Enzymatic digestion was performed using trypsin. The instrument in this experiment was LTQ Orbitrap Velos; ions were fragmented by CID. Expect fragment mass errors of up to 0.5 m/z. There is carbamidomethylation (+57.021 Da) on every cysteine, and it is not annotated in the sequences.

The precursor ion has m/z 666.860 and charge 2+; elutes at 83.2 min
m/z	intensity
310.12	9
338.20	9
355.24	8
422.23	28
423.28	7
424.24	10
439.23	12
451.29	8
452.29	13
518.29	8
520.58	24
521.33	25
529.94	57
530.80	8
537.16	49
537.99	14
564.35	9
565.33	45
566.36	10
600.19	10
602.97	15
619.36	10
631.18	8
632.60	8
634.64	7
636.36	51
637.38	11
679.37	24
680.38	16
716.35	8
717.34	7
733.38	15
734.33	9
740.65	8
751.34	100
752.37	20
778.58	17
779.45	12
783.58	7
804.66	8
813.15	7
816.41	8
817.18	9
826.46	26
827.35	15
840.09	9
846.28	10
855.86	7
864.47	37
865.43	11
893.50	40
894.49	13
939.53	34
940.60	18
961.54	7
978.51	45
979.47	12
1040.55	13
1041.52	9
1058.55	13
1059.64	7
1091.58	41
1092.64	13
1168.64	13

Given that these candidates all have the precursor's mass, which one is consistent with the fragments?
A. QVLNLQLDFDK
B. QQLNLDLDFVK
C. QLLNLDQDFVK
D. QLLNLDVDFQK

The answer is D. How many b and y ions does each candidate match? 2 for A, 2 for B, 8 for C and 10 for D.

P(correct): 0.99
Assigned peaks: 338.20 = b3-NH3, 355.24 = b3, 422.23 = y3, 423.28 = y3 M+1, 451.29 = b4-H2O, 452.29 = b4-NH3, 537.16 = y4, 537.99 = y4 M+1, 564.35 = b5-H2O, 565.33 = b5-NH3, 566.36 = b5-NH3 M+1, 602.97 = y10^2+, 619.36 = y5-NH3, 636.36 = y5, 637.38 = y5 M+1, 679.37 = b6-H2O, 733.38 = y6-H2O, 751.34 = y6, 752.37 = y6 M+1, 864.47 = y7, 865.43 = y7 M+1, 893.50 = b8-H2O, 961.54 = y8-NH3, 978.51 = y8, 979.47 = y8 M+1, 1040.55 = b9-H2O, 1058.55 = b9, 1059.64 = b9 M+1, 1091.58 = y9, 1092.64 = y9 M+1, 1168.64 = b10-H2O